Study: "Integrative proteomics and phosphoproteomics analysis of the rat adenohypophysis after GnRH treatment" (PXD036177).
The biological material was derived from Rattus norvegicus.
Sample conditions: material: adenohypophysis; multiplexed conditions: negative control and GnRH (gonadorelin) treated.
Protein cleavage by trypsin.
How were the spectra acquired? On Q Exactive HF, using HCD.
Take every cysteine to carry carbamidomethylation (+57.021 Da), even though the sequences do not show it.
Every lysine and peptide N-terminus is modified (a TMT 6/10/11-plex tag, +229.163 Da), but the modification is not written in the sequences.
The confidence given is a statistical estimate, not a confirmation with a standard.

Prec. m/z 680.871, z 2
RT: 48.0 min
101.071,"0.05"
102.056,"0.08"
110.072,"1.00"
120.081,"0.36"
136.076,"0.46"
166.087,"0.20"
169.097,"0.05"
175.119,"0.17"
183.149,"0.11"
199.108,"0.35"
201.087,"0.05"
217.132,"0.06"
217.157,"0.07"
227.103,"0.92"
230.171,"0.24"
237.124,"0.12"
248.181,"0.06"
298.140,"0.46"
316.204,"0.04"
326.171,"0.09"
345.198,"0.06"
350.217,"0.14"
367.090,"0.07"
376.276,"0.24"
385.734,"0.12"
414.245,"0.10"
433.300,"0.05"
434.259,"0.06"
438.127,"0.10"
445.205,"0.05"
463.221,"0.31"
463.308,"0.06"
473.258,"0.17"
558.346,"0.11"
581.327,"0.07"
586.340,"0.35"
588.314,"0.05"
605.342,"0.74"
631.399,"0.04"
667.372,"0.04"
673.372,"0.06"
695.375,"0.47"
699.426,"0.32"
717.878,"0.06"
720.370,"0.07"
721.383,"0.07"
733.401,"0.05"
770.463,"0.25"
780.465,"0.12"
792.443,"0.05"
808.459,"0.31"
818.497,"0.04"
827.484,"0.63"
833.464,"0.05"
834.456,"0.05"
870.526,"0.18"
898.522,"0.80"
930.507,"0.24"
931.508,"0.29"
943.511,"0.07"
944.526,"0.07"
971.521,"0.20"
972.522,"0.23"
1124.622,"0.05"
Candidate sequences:
* DQILAGAPEAF, probability 99%
Chemical formula: C59[13C]4H98N13[15N]O19; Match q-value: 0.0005; From protein: Mannose-1-phosphate guanylyltransferase regulatory subunit alpha (Gmppa, Q5XIC1); Termini: one end was not made by the enzyme; Order taken from the database: P8-E9
Peak identities:
101.071,"0.05" = immonium Q
102.056,"0.08" = immonium E
110.072,"1.00" = unassigned
120.081,"0.36" = immonium F
136.076,"0.46" = unassigned
166.087,"0.20" = y1
169.097,"0.05" = unassigned
175.119,"0.17" = unassigned
183.149,"0.11" = unassigned
199.108,"0.35" = unassigned
201.087,"0.05" = unassigned
217.132,"0.06" = unassigned
217.157,"0.07" = unassigned
227.103,"0.92" = unassigned
230.171,"0.24" = tag ion
237.124,"0.12" = y2
248.181,"0.06" = unassigned
298.140,"0.46" = internal APE
316.204,"0.04" = unassigned
326.171,"0.09" = unassigned
345.198,"0.06" = b1
350.217,"0.14" = unassigned
367.090,"0.07" = unassigned
376.276,"0.24" = unassigned
385.734,"0.12" = unassigned
414.245,"0.10" = unassigned
433.300,"0.05" = unassigned
434.259,"0.06" = unassigned
438.127,"0.10" = unassigned
445.205,"0.05" = y4-18
463.221,"0.31" = y4
463.308,"0.06" = unassigned
473.258,"0.17" = b2
558.346,"0.11" = a3
581.327,"0.07" = unassigned
586.340,"0.35" = b3
588.314,"0.05" = unassigned
605.342,"0.74" = unassigned
631.399,"0.04" = unassigned
667.372,"0.04" = unassigned
673.372,"0.06" = unassigned
695.375,"0.47" = unassigned
699.426,"0.32" = b4
717.878,"0.06" = unassigned
720.370,"0.07" = unassigned
721.383,"0.07" = unassigned
733.401,"0.05" = unassigned
770.463,"0.25" = b5
780.465,"0.12" = unassigned
792.443,"0.05" = unassigned
808.459,"0.31" = unassigned
818.497,"0.04" = unassigned
827.484,"0.63" = b6
833.464,"0.05" = unassigned
834.456,"0.05" = unassigned
870.526,"0.18" = a7
898.522,"0.80" = b7
930.507,"0.24" = unassigned
931.508,"0.29" = unassigned
943.511,"0.07" = unassigned
944.526,"0.07" = unassigned
971.521,"0.20" = unassigned
972.522,"0.23" = unassigned
1124.622,"0.05" = b9